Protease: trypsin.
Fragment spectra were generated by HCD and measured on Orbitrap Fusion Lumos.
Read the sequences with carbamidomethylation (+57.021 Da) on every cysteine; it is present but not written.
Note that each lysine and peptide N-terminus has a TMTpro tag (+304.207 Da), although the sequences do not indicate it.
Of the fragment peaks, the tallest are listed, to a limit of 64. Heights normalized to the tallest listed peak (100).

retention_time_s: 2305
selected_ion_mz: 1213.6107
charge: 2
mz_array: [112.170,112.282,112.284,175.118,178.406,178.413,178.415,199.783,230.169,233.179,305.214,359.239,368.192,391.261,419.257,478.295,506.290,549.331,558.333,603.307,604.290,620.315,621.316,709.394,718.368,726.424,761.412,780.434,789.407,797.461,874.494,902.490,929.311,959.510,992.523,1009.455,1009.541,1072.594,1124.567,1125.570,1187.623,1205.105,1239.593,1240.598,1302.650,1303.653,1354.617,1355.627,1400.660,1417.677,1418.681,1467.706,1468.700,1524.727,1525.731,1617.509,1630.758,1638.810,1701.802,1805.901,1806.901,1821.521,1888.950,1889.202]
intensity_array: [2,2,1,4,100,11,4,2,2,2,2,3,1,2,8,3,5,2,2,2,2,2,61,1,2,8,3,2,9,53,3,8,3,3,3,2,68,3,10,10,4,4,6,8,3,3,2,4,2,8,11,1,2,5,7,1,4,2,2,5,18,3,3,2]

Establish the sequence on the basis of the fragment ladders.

The 2+ precursor at m/z 1213.6107 corresponds to a neutral mass of 2425.207 Da.

In the y series, reading runs from the C-terminus and begins at water plus a proton (19.018):
y1 175.118: +156.100 = R
y3 359.239: +184.121 = a gap (could be A + L/I, in either order)
y5 558.333: +199.094 = a gap (could be A + Q, in either order)
y7 726.424: +168.091 = a gap (could be A + P, in either order)
y8 797.461: +71.037 = A
y10 1009.541: +212.080 = a gap (could be D + P, in either order)
y11 1124.567: +115.026 = D
y12 1239.593: +115.026 = D
y13 1354.617: +115.024 = D
y14 1467.706: +113.089 = L/I
y15 1524.727: +57.021 = G
y ion 1805.901: +281.174 = residues left unassigned
From the end of the y ladder to the whole peptide (MH+): 620.31 = residues left unassigned

Reading from the N-terminal end, the b series starts at a proton (1.007):
b1 419.257: +418.250 = N with the terminal +304.21
b2 506.290: +87.033 = S
b3 621.316: +115.026 = D
b4 718.368: +97.052 = P
b5 789.407: +71.039 = A
b6 902.490: +113.083 = L/I
b7 959.510: +57.020 = G
b8 1072.594: +113.084 = L/I
b9 1187.623: +115.029 = D
b10 1302.650: +115.027 = D
b11 1417.677: +115.027 = D

From these steps alone: NSDPALGLDDD(212.080 Da)A(168.091 Da)(199.094 Da)(184.121 Da)R. Any L could be I.

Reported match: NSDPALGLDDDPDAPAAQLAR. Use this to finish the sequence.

PD weighs 212.080, for the gap of 212.080.
PA weighs 168.090, for the gap of 168.091.
AQ weighs 199.096, for the gap of 199.094.
LA weighs 184.121, for the gap of 184.121.
Whole peptide: calculated 2425.205 Da, measured 2425.207.

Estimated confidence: 0.99
Assigned peaks:
- 175.118: y1
- 305.214: cleaved tag
- 359.239: y3
- 368.192: PAAQ internal
- 391.261: a1
- 419.257: b1
- 478.295: a2
- 506.290: b2
- 558.333: y5
- 603.307: b3-H2O
- 604.290: b3-NH3
- 621.316: b3
- 709.394: y7-NH3
- 718.368: b4
- 726.424: y7
- 761.412: a5
- 780.434: y8-NH3
- 789.407: b5
- 797.461: y8
- 874.494: a6
- 902.490: b6
- 959.510: b7
- 992.523: y10-NH3
- 1009.541: y10
- 1072.594: b8
- 1124.567: y11
- 1125.570: y11+i
- 1187.623: b9
- 1205.105: precursor-NH3^2
- 1239.593: y12
- 1240.598: y12+i
- 1302.650: b10
- 1303.653: b10+i
- 1354.617: y13
- 1400.660: b11-NH3
- 1417.677: b11
- 1418.681: b11+i
- 1467.706: y14
- 1468.700: y14+i
- 1524.727: y15
- 1525.731: y15+i
- 1805.901: y18